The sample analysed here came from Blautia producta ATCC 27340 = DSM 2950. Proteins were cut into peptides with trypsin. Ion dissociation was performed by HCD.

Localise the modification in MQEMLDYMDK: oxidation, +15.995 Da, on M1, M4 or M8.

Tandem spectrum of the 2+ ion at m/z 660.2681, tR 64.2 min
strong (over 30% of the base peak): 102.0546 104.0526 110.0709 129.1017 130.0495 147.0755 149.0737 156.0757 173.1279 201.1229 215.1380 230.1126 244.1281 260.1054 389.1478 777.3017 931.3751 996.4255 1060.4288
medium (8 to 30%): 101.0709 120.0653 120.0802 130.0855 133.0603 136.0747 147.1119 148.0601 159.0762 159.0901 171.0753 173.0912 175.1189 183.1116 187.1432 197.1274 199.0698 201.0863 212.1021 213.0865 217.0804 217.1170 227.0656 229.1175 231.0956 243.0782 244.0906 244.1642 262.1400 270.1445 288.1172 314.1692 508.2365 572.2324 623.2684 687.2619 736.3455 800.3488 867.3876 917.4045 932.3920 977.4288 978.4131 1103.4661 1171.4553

y4 at 572.2324, y5 at 687.2619 and y6 at 800.3488 can be explained by M8 but not by M4. ion(s): b2 at 260.1054, y7 at 931.3751 and y8 at 1060.4288 | fits: M8 | does not fit: M1. It sits on M8: MQEMLDYM(+15.99)DK.

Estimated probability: 0.99
Interpreted peaks: 104.0526 = imm(M); 129.1017 = y1-H2O; 102.0546 = imm(E); 260.1054 = b2; 996.4255 = y8-CH4SO; 1060.4288 = y8; 931.3751 = y7; 244.1281 = y2-H2O; 389.1478 = b3; 800.3488 = y6; 572.2324 = y4; 136.0747 = imm(Y); 243.0782 = b2-NH3; 101.0709 = imm(Q); 687.2619 = y5; 147.1119 = y1; 130.0855 = y1-NH3; 623.2684 = y5-CH4SO; 867.3876 = y7-CH4SO; 508.2365 = y4-CH4SO; 736.3455 = y6-CH4SO; 262.1400 = y2; 1171.4553 = y9-NH3